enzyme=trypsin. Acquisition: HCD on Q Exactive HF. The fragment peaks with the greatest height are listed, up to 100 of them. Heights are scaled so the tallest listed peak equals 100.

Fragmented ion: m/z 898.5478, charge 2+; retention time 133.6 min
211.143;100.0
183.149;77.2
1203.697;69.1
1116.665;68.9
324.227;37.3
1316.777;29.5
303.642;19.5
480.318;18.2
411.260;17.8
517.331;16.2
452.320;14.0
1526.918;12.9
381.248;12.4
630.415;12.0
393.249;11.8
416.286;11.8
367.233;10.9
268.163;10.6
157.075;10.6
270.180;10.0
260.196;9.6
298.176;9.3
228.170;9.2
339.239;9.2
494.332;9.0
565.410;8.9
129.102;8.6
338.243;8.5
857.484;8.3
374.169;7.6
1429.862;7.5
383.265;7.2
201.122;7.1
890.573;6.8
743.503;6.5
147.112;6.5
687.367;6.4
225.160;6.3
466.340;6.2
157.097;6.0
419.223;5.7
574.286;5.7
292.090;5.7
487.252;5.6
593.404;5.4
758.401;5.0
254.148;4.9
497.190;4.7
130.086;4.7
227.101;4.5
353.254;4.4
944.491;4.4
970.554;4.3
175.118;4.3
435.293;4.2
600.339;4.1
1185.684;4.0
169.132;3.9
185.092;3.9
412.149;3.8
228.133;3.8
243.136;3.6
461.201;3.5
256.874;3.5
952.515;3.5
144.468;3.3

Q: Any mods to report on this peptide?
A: Nope.

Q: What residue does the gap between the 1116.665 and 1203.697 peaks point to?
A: That is a gap of 87.032, so it matches serine (S) (residue mass 87.032).

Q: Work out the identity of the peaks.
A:
147.112  y1
260.196  y2
416.286  y4
517.331  y5
630.415  y6
743.503  y7
890.573  y8
1116.665  y10
1203.697  y11
1316.777  y12
1429.862  y13
1526.918  y14
157.097  b2
270.180  b3
367.233  b4
480.318  b5
593.404  b6
130.086  y1-NH3
1185.684  y11-H2O
129.102  a2
339.239  a4
452.320  a5
268.163  internal GLP
298.176  internal LSP
324.227  internal LPL
374.169  internal PEF
381.248  internal GLPL
411.260  internal PLLS
461.201  internal SPEF
487.252  internal PEFL
600.339  internal PEFLL

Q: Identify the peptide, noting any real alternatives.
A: VGLPLLSPEFLLTGVLK
Certainty: very high, 99%
Competing matches: -

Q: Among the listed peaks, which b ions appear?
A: b2, b3, b4, b5 and b6.